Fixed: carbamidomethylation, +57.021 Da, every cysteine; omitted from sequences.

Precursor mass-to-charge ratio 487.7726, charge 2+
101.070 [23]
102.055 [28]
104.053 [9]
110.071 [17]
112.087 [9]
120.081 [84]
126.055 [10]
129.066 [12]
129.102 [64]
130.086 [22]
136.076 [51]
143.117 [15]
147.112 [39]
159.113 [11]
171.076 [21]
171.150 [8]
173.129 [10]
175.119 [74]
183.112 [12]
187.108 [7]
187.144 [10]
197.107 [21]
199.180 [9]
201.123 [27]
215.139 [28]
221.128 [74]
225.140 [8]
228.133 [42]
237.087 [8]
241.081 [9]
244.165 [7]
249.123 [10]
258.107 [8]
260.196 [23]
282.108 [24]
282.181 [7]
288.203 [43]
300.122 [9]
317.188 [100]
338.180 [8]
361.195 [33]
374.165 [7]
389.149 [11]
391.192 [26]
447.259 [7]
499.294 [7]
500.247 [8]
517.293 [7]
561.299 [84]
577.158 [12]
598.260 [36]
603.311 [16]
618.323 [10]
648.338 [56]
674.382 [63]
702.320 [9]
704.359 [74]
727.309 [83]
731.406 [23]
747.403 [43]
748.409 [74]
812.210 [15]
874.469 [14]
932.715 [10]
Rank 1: AGVVMEQLK (confidence 0.99)
Mods: none; Elemental formula: C42H75N11O13S; Calculated mass: 973.5267 Da; Precursor error: +4.1 ppm; Bond coverage: 6 of 8; Observed mass: 973.531 Da; Order not shown by the fragments: A1-G2, E6-Q7
Ion assignments: 101.07: a_2, 102.06: imm. E, 104.05: imm. M, 129.07: b_2, 129.10: y_1-H2O, 130.09: y_1-NH3, 147.11: y_1, 228.13: b_3, 260.20: y_2, 517.29: y_4, 648.34: y_5, 747.40: y_6

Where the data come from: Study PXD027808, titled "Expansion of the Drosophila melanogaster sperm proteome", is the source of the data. The sample under study is from Drosophila melanogaster. Protein digestion was performed with trypsin. Data were collected on Q Exactive.